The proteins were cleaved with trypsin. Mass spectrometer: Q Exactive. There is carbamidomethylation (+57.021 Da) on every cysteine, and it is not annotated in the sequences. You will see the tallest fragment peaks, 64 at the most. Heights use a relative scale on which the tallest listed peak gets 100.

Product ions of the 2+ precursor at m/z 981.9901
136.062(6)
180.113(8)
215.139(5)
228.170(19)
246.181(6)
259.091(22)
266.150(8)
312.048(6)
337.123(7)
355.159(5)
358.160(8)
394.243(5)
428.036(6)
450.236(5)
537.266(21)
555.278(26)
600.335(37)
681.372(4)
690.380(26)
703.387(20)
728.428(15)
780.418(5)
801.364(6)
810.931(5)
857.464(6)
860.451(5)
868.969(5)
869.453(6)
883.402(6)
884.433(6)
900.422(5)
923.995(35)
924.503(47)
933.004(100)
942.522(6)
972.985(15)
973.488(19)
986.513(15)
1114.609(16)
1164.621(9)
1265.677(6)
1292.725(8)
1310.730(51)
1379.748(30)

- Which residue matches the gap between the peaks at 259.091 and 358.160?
  That is a gap of 99.069, so it matches valine (V) (residue mass 99.068).

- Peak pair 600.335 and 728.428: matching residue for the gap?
  Observed difference: 128.093. Matching residue: lysine (K). Residue mass: 128.095.

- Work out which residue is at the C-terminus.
  Lysine, i.e. K.

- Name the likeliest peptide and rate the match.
  EEVKS(ph)PVKEEKPQEVK, probability 99%

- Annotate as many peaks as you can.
  246.18 (y2); 600.34 (y5); 728.43 (y6); 857.46 (y7); 986.51 (y8); 1114.61 (y9); 1310.73 (y11); 259.09 (b2); 358.16 (b3); 228.17 (y2-H2O); 1292.73 (y11-H2O); 1379.75 (y12-H3PO4); 690.38 (y12-H3PO4²⁺); 555.28 (b5-H3PO4); 1265.68 (b11-H3PO4); 900.42 (b15-NH3²⁺); 933.00 (parent-H3PO4²⁺); 972.99 (parent-H2O²⁺); 355.16 (internal-PQE); 973.49 (parent-H2O²⁺+i)

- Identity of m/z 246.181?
  Peak m/z 246.181 -> y2: the last 2 residues (VK), charge 1+.

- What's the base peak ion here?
  At m/z 933.004: parent-H3PO4²⁺, corresponding to the whole peptide after loss of phosphoric acid.